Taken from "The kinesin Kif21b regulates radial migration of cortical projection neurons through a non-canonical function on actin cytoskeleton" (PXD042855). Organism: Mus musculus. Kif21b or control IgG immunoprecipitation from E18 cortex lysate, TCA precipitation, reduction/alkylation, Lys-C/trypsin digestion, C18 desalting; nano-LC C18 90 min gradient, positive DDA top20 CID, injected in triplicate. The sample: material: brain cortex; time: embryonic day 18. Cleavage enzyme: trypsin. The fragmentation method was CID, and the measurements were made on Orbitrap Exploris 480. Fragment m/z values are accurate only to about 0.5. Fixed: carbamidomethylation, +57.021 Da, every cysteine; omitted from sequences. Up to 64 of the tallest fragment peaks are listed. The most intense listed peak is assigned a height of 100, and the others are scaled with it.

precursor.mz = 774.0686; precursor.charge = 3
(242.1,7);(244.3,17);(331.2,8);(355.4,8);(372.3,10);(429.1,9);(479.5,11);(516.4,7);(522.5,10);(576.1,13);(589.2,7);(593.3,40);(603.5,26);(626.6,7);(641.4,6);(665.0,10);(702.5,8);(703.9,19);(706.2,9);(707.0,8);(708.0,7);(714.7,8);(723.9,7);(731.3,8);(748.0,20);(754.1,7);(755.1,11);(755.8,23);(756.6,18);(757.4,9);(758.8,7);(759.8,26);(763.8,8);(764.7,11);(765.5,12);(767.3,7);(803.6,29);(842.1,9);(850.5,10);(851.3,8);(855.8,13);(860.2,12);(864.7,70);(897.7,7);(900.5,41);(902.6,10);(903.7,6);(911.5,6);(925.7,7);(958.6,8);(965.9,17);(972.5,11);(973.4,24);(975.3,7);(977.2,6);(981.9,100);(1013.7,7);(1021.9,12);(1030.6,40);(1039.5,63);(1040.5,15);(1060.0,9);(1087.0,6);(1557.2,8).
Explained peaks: none made
Putative peptide: no peptide assigned